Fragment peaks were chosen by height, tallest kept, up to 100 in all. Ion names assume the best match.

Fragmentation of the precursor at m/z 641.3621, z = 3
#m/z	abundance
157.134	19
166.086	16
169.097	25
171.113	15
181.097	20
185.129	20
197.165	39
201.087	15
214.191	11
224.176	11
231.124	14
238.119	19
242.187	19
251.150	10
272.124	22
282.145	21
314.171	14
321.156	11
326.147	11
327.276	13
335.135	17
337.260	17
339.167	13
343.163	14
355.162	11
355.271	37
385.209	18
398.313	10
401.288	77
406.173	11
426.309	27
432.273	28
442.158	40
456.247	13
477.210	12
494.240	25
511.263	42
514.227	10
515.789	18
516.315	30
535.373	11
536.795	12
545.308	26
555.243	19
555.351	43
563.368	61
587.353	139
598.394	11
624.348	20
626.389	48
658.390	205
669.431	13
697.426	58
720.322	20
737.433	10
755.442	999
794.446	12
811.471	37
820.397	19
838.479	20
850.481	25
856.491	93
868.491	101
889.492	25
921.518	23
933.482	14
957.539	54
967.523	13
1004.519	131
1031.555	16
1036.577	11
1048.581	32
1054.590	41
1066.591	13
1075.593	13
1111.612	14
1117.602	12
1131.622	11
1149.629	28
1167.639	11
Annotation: y3 at 401.29, y4 at 516.32, y5 at 587.35, y6 at 658.39, y7 at 755.44, y8 at 856.49, y9 at 957.54, y10 at 1054.59, y11 at 1111.61, b2 at 242.19, b3 at 355.27, b4 at 426.31, b5 at 555.35, b6 at 626.39, b7 at 697.43, b8 at 811.47, b9 at 868.49, b11 at 1066.59, b12 at 1167.64, y7-H2O at 737.43, y8-H2O at 838.48, y10-H2O at 1036.58, b2-H2O at 224.18, b3-H2O at 337.26, b8-NH3 at 794.45, b9-H2O at 850.48, b11-H2O at 1048.58, b12-H2O at 1149.63, a2 at 214.19, a3 at 327.28, a4 at 398.31, a6 at 598.39, a7 at 669.43, int(IA-CO) at 157.13, int(PA) at 169.10, int(IA) at 185.13, int(AE) at 201.09, int(AEA) at 272.12, int(IAE) at 314.17, int(AEAA) at 343.16, int(PAAD) at 355.16, int(IAEA) at 385.21, int(PAADR) at 511.26, int(PAADRI) at 624.35
Candidate sequences:
1. KIIAEAANGPTTPAADRIL | confident, 99%
Matched intensity: 76%
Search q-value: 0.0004
Protein match: Glutamate dehydrogenase (gdh-1, Q23621)
Location: 379-397
Neutral mass: 1921.064 Da
Peptide ends: one end was not made by the enzyme
Stretches of unproven order: K1-I2, R17-L19

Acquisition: Biological source: Caenorhabditis elegans. Sample conditions: strain: syp-4::ha(ie29); gfp::cosa-1(meIs8); genotype: HA-tagged SYP-4, GFP-tagged COSA-1; material: meiotic nuclei from germline; time: young adult (48 hours after L1); medium: peptone-enriched nematode growth medium with E. coli OP50; treatment: bait: anti-HA antibody (SYP-4::HA); extract: anti-HA immunoprecipitation, in-gel digestion. Digestion protease: chymotrypsin.